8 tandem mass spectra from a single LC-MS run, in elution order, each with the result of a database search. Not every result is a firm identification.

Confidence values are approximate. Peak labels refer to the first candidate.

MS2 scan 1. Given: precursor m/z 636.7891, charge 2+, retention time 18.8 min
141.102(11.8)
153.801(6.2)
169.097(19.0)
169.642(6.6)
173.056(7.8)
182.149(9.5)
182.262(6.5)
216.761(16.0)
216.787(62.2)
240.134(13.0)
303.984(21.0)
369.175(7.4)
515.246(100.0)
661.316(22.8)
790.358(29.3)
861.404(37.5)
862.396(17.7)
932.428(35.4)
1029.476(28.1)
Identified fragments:
- int AP-CO, 141.102
- int AP, 169.097
- b2+, 173.056
- int APA, 240.134
- int PAAE, 369.175
- y10++, 515.246
- y6+, 661.316
- y7+, 790.358
- y8+, 861.404
- y9+, 932.428
- y10+, 1029.476
Top candidate: GDAPAAEAEANEK
Estimated probability: 0.99
Error: +0.5 ppm | Protein: Neuromodulin (GAP43, P06836) | Location: 57-69 | Order not fixed by the main ion series: G1-D2, A8-K13

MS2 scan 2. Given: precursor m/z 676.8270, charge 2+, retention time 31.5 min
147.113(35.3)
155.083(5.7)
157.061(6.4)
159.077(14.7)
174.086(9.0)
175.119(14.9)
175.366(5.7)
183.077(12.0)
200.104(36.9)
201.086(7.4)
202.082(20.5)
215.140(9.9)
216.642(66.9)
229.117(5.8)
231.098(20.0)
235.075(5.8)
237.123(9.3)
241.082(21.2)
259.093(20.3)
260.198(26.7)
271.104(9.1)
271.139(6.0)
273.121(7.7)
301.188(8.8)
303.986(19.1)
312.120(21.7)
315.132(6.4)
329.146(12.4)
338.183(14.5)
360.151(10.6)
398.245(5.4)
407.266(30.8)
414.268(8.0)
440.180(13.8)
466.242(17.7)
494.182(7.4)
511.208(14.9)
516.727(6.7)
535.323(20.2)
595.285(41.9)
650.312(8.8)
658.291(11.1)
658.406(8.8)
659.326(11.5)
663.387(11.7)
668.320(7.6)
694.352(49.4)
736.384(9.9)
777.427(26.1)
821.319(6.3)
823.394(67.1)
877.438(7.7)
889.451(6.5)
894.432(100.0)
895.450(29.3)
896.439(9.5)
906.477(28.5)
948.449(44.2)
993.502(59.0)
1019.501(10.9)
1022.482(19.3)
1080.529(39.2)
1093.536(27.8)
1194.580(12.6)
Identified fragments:
- y1+, 147.113
- b2+, 159.077
- y2+, 260.198
- b3+, 273.121
- b4+, 360.151
- y3+, 407.266
- y4+, 535.323
- y5+, 663.387
- precursor-NH3++, 668.320
- y6+, 777.427
- y7-NH3+, 889.451
- y7+, 906.477
- y8+, 993.502
- y9+, 1080.529
- y10+, 1194.580
Top candidate: ASNSSENQQFLK
Estimated probability: 0.99
Error: +1.9 ppm | Protein: MAP kinase-activating death domain protein (MADD, A0AAA9S059) | Location: 934-945 | Order not fixed by the main ion series: A1-S2
Probable second peptide in the scan: EEAQAEVEQYR (2+), giving y1+ 175.119, b2+ 259.093, y2+ 338.183, y3+ 466.242, y4+ 595.285, y5+ 694.352, y6+ 823.394, y7+ 894.432, y9+ 1093.536

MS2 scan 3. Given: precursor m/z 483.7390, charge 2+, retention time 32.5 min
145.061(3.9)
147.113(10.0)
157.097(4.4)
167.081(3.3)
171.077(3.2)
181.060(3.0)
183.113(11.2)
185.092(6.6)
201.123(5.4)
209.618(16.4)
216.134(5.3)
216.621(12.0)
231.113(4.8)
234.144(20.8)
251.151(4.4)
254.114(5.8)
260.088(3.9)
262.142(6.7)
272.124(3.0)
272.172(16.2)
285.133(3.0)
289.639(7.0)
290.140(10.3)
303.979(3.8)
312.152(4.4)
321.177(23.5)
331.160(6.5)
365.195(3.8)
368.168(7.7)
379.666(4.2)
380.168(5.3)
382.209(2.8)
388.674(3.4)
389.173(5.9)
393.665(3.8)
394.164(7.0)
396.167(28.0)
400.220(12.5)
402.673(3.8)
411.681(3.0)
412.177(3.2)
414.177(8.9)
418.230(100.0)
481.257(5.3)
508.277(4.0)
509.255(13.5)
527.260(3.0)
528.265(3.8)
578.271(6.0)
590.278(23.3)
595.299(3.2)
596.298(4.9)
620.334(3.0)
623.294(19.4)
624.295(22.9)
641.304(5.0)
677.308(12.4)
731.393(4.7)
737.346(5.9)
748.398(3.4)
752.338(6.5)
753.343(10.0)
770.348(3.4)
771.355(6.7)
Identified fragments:
- y1+, 147.113
- y2-H2O+, 216.134
- y2+, 234.144
- y3+, 321.177
- y5+, 620.334
- y6+, 748.398
Top candidate: AM[+15.9949]QWISSK
Estimated probability: 0.90
Error: -0.6 ppm | Protein: ATP-dependent 6-phosphofructokinase (PFKP, E1BCW3) | Location: 812-819 | Order not fixed by the main ion series: A1-M2, W4-I5
Probable second peptide in the scan: EFHLNESGDPSSK (3+), giving b3+ 414.177, y4+ 418.230, b4+ 527.260, y6+ 590.278, b5+ 641.304, y7+ 677.308, b6+ 770.348

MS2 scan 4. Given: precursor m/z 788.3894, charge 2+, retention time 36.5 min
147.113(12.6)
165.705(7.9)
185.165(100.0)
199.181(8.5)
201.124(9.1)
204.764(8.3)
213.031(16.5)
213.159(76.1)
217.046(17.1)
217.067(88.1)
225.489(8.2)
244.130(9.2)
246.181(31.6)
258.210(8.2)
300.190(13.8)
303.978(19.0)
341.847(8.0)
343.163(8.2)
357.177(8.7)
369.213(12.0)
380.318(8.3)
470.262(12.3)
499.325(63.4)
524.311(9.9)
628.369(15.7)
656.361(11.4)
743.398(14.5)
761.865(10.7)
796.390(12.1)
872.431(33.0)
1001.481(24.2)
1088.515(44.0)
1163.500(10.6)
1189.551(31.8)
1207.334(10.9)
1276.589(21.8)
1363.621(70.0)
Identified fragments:
- y1+, 147.113
- a2+, 185.165
- int LS, 201.124
- b2+, 213.159
- y2+, 246.181
- b3+, 300.190
- b4-H2O+, 369.213
- b5-H2O+, 470.262
- y5+, 499.325
- y6+, 628.369
- y7+, 743.398
- y8+, 872.431
- y9+, 1001.481
- y10+, 1088.515
- y11+, 1189.551
- y12+, 1276.589
- y13+, 1363.621
Top candidate: VLSSTSEEDEPGVVK
Estimated probability: 0.99
Error: -2.1 ppm | Protein: Oxidation resistance protein 1 (NCOA7, F1MP72) | Location: 206-220 | Order not fixed by the main ion series: V1-L2, P11-V13

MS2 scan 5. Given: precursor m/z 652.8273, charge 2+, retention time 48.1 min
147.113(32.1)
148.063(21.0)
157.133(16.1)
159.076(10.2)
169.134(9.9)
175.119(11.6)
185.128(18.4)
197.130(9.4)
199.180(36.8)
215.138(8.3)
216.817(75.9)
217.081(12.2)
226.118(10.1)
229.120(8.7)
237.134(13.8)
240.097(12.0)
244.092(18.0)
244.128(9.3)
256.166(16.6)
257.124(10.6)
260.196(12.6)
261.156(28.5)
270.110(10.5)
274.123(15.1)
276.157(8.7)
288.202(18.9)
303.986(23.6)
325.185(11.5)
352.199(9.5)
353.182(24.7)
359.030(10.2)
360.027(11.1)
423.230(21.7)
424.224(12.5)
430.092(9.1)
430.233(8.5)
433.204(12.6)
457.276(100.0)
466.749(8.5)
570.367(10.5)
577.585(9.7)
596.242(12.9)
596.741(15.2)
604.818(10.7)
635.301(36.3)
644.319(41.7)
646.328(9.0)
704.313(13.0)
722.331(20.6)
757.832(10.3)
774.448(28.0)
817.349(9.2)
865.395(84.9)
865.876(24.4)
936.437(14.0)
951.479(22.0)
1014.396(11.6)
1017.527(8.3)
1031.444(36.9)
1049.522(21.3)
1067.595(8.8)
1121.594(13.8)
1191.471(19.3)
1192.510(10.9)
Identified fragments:
- y1+, 147.113
- b2+, 159.076
- y2-NH3+, 244.128
- y2+, 261.156
- b3-H2O+, 270.110
- y4+, 457.276
- y5+, 570.367
- precursor-NH3++, 644.319
- y7+, 774.448
- y9+, 1017.527
Top candidate: ASENEGFIPVNK
Estimated probability: 0.99
Error: -0.6 ppm | Protein: Heparan-alpha-glucosaminide N-acetyltransferase (HGSNAT, A0A3Q1MIE9) | Location: 546-557 | Order not fixed by the main ion series: A1-S2, N4-E5, G6-F7, P9-V10

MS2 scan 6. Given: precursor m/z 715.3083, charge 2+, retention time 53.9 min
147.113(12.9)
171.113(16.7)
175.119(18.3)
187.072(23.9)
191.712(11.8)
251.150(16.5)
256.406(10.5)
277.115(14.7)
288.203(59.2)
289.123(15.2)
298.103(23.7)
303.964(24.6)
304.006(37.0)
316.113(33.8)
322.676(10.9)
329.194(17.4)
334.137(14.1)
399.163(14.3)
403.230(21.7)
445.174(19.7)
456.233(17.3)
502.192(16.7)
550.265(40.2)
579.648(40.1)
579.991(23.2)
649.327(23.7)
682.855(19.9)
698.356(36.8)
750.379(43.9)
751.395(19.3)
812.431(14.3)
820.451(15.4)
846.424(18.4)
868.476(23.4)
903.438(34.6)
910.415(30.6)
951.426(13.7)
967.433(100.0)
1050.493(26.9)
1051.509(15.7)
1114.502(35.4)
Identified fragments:
- y1+, 175.119
- b2+, 187.072
- y2+, 288.203
- b3-H2O+, 298.103
- b3+, 316.113
- int GEF, 334.137
- y3+, 403.230
- b4-H2O+, 445.174
- b5-H2O+, 502.192
- y4+, 550.265
- y6+, 750.379
- y8-CH4SO+, 903.438
- y7+, 910.415
- y8+, 967.433
- y9+, 1114.502
Top candidate: EGEFGC[+57.0215]TVM[+15.9949]DLR
Estimated probability: 0.99
Error: +0.5 ppm | Protein: Plasma membrane calcium-transporting ATPase 4 (ATP2B4, D3K0R6) | Location: 19-30 | Order not fixed by the main ion series: E1-G2, T7-V8

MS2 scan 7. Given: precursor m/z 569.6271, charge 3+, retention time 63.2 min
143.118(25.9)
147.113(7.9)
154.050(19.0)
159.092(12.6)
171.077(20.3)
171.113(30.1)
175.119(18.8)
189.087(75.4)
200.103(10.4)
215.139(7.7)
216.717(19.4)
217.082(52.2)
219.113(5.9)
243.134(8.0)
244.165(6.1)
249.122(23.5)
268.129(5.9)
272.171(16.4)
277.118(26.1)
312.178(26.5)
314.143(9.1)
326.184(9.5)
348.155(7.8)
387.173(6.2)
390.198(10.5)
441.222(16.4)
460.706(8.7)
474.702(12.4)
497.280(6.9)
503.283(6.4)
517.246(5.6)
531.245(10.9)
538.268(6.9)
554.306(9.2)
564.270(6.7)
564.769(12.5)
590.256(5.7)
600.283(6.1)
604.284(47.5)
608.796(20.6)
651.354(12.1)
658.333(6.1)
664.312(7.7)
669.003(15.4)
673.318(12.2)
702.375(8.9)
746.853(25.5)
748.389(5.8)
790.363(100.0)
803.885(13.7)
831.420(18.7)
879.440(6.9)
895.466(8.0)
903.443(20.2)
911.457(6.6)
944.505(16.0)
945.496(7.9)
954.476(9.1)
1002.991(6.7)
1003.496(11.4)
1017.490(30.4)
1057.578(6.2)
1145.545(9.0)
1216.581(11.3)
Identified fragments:
- y1+, 175.119
- y2+, 272.171
- y7++, 326.184
- y5+, 497.280
- y6+, 554.306
- y7+, 651.354
- b5+, 658.333
Top candidate: LPHYFPVDSPGPAGPR
Estimated probability: 0.90
Error: +1.1 ppm | Protein: Mono-ADP ribosylhydrolase 1 (MACROD1, A0A3Q1M2P0) | Location: 318-333 | Order not fixed by the main ion series: L1-F5, P6-S9, P12-G14
Probable second peptide in the scan: SEFEAQNIWYEHR (3+), giving b2+ 217.082, y2+ 312.178, y3+ 441.222, y4+ 604.284, y5+ 790.363, y6+ 903.443, y7+ 1017.490, y8+ 1145.545, y9+ 1216.581

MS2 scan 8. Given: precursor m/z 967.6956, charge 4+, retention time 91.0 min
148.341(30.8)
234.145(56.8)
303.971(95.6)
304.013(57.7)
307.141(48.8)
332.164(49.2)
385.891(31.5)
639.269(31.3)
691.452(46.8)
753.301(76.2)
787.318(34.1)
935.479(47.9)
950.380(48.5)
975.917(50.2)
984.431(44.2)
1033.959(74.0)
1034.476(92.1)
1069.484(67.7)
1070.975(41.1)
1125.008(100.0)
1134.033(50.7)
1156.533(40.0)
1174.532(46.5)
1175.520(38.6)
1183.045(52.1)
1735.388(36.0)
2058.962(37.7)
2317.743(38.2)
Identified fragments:
- y2+, 234.145
- y17-NH3++, 975.917
- y17++, 984.431
- y18++, 1033.959
- y19++, 1069.484
- y20-NH3++, 1125.008
- b11-H2O+, 1156.533
- b11+, 1174.532
- y21++, 1183.045
Top candidate: VAEDLESEGLMAEEVQAVQQQEVYGAMPRDESDSK
Estimated probability: 0.60

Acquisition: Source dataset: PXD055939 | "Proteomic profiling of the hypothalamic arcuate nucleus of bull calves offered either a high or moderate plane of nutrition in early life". The biological material was derived from Bos taurus. Experimental condition: material: hypothalamic arcuate nucleus. Cleaved with trypsin. Note that the data were acquired on Q Exactive HF with HCD fragmentation.